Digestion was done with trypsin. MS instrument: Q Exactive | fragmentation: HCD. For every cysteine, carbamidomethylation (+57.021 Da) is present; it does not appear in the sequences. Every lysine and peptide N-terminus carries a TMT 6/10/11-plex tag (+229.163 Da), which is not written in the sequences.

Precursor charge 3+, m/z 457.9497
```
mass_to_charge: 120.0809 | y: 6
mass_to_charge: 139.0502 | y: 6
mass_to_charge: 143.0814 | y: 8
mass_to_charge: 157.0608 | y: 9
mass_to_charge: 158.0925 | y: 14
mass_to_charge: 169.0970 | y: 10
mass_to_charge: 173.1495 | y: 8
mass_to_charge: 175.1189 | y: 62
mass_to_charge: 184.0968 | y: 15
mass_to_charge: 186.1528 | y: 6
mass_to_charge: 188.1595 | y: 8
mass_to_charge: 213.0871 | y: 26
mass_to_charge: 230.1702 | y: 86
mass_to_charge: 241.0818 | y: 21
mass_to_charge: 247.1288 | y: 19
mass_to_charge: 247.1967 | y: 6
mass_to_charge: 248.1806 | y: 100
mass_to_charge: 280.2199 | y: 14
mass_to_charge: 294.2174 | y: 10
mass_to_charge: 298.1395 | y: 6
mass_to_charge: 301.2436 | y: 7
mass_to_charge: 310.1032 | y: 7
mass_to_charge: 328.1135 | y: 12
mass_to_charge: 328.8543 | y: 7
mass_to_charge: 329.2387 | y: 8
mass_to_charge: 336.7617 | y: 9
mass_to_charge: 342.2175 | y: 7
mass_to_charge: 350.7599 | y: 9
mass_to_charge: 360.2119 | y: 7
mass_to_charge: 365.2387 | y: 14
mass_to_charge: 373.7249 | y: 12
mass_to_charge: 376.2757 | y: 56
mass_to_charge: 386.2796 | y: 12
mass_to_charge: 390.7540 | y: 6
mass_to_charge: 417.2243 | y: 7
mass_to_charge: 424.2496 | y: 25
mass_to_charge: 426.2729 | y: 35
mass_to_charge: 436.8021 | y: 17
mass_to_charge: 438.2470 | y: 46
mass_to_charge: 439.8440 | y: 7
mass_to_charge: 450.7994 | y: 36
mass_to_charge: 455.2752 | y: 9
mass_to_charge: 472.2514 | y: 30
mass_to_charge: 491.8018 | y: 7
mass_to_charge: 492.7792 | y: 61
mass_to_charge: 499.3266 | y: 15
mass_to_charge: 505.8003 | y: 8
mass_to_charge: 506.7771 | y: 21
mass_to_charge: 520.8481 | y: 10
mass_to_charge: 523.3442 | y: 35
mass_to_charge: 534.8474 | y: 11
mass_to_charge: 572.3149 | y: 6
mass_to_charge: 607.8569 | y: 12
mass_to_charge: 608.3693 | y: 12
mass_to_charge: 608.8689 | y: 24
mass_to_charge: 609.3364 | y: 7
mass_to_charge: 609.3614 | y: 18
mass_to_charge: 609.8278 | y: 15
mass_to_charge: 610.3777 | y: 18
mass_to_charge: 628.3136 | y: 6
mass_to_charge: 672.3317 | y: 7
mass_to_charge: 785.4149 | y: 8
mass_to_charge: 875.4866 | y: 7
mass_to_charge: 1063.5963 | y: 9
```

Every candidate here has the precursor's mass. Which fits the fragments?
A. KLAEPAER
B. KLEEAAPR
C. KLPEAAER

The answer is A, KLAEPAER. Ion matches (b and y): 10 for A, 5 for B and 7 for C.

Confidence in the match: confident
Interpreted peaks: 175.1189 [y_1]; 472.2514 [y_4]; 672.3317 [y_6]; 785.4149 [y_7]; 294.2174 [b_1++]; 350.7599 [b_2++]; 386.2796 [b_3++]; 450.7994 [b_4++]; 499.3266 [b_5++]; 534.8474 [b_6++]; 158.0925 [y_1-NH3]; 230.1702 [cleaved tag]